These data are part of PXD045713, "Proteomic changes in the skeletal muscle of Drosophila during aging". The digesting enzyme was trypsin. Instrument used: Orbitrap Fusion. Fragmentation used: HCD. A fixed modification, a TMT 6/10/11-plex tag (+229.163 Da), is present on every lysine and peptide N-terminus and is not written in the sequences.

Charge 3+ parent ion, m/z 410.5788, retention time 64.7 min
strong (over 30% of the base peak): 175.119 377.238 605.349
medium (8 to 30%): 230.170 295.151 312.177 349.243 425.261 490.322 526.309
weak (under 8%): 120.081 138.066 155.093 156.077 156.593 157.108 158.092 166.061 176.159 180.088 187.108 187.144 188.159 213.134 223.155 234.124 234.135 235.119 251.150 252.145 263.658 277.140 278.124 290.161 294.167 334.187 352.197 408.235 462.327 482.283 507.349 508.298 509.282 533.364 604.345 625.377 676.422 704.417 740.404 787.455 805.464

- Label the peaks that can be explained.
  605.349 [b3], 377.238 [b1], 175.119 [y1], 526.309 [y4], 490.322 [b2], 312.177 [y2], 425.261 [y3], 230.170 [cleaved tag], 349.243 [a1], 295.151 [y2-NH3], 251.150 [internal LH], 704.417 [b4], 462.327 [a2], 158.092 [y1-NH3], 156.593 [y2^2], 625.377 [y5], 408.235 [y3-NH3], 294.167 [y2-H2O], 352.197 [internal TLH], 509.282 [y4-NH3], 676.422 [a4], 787.455 [b5-H2O], 508.298 [y4-H2O], 213.134 [y3^2], 157.108 [y1-H2O], 223.155 [internal LH-CO], 740.404 [y6], 120.081 [Imm-F], 805.464 [b5], 334.187 [internal TLH-H2O], 263.658 [y4^2]

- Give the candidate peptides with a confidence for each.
  FLDVTLHR [99%]

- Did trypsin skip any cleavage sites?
  No.

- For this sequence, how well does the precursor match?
  Theoretical m/z 410.5783; mass error +1.2 ppm.